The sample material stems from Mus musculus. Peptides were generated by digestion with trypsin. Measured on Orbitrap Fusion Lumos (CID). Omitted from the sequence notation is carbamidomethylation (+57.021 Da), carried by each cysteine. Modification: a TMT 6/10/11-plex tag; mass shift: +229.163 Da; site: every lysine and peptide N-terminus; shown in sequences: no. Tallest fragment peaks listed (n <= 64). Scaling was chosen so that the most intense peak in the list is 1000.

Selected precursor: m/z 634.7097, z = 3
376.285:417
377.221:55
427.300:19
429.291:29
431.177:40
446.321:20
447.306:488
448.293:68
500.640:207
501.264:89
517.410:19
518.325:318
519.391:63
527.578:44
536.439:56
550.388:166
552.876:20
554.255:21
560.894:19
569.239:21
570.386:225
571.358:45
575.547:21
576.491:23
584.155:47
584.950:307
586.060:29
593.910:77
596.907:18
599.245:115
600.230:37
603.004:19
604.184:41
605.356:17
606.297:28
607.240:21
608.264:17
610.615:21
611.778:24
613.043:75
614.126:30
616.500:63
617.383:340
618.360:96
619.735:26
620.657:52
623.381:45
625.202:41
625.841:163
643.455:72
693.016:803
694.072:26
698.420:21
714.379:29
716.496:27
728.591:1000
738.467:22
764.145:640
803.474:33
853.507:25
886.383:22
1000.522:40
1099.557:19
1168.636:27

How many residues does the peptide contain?
It contains 14 residues.

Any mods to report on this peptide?
Yes, modified as follows: oxidation on M7.

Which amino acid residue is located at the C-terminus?
That is lysine (K).

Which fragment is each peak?
y(1) at 376.285; y(2) at 447.306; y(5) at 716.496; y(10)^2 at 618.360; b(3) at 570.386; b(5) at 738.467; b(6) at 853.507; b(7) at 1000.522; b(9)-H2O at 1168.636; a(2) at 429.291

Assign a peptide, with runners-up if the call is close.
INIPADM[Oxidation]VSVVAAK [99%]

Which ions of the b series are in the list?
b3, b5, b6 and b7.

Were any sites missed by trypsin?
None.

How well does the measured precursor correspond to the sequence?
The deviation from the calculated m/z of 634.7093 is +0.6 ppm.

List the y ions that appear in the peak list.
y1, y2, y5 and y10.